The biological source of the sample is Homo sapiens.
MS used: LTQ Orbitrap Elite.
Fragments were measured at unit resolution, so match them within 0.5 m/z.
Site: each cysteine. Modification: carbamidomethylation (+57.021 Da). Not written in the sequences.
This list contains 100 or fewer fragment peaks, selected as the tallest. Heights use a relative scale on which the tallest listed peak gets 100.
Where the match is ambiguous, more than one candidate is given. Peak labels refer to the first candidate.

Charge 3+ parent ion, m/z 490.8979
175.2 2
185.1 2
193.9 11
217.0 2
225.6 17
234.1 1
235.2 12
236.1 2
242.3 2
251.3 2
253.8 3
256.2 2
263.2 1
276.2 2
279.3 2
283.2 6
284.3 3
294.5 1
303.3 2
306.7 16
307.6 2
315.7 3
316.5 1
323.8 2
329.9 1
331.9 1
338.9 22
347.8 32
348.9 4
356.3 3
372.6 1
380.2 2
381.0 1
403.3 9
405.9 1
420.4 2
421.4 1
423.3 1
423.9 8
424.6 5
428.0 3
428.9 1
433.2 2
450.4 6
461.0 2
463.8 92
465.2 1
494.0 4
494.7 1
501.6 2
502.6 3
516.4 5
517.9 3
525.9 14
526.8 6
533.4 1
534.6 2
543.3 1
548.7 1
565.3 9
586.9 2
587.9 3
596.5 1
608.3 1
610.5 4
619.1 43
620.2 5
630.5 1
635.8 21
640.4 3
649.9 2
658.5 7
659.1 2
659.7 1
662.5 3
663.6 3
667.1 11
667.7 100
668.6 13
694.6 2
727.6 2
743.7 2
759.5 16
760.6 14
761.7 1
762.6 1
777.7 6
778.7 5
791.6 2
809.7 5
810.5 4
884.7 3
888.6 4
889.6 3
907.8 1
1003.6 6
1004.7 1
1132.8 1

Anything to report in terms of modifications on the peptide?
Yes, oxidation on M9.

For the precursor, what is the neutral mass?
Neutral mass = 3 × (m/z − 1.00728) = 1469.672 Da.

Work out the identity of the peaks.
y2 (303.3); y3 (450.4); y3++ (225.6); y4 (565.3); y5++ (347.8); y6 (809.7); y8++ (525.9); y9++ (619.1); y10++ (667.7); b2 (235.2); b5 (662.5); y5-H2O++ (338.9); b3-H2O (403.3); b4-H2O (516.4); b6-H2O (759.5)

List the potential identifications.
HPWLQDEDM(ox)KR
Assignment confidence: 0.99
Other contenders: none close

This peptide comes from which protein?
Serine/threonine-protein kinase Chk2 (CHEK2, O96017), residues 483 to 493.

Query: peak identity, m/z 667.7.
The ion at m/z 667.7 is y10++, corresponding to the last 10 residues (PWLQDEDMKR), charge 2+.

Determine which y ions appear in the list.
y2, y3, y4, y5, y6, y8, y9 and y10.

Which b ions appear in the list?
b2 and b5.